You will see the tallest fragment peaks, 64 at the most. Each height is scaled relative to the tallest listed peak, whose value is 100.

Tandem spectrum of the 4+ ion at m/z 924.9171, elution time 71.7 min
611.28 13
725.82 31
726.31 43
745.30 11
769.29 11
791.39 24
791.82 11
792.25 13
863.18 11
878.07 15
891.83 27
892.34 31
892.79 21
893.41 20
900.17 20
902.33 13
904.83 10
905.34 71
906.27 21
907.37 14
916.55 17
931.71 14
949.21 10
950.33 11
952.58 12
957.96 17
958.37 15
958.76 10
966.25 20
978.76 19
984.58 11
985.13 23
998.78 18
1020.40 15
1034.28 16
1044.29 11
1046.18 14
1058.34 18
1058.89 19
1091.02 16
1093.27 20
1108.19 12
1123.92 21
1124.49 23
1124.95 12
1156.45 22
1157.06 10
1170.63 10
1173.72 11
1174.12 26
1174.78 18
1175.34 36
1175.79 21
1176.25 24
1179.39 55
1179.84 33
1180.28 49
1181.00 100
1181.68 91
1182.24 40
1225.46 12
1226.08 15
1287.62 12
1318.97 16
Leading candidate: [+304.2071]-AWLC[+57.0215]DRDNDC[+57.0215]GDMSDEK[+304.2071]DC[+57.0215]PTQPFR - high
Formula: C140[13C]14H236N40[15N]4O53S4
Error: +0.9 ppm
Share of listed intensity explained: 25%
Bonds covered: 10 of 24
Neutral mass: 3695.639 Da
Residues whose order the peaks leave open: A1-D5, R6-D7, G11-D12, M13-D15, E16-K17, P20-R25
Fragment annotation: b7^2+ = 611.28, b9^2+ = 726.31, y6 = 745.30, b12^2+ = 891.83, y7 = 905.34, y7 M+1 = 906.27, b5 = 950.33, y8 = 1020.40, y15^2+ = 1044.29, b15^2+ = 1058.34, y16^2+ = 1123.92, y17^2+ = 1181.68

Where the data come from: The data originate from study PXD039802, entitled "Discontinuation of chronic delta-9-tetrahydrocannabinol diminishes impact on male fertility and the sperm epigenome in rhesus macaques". Species: Macaca mulatta. Protease for the digest: trypsin. These spectra were measured on Orbitrap Fusion. The fragment scans are low resolution (about ±0.5 m/z).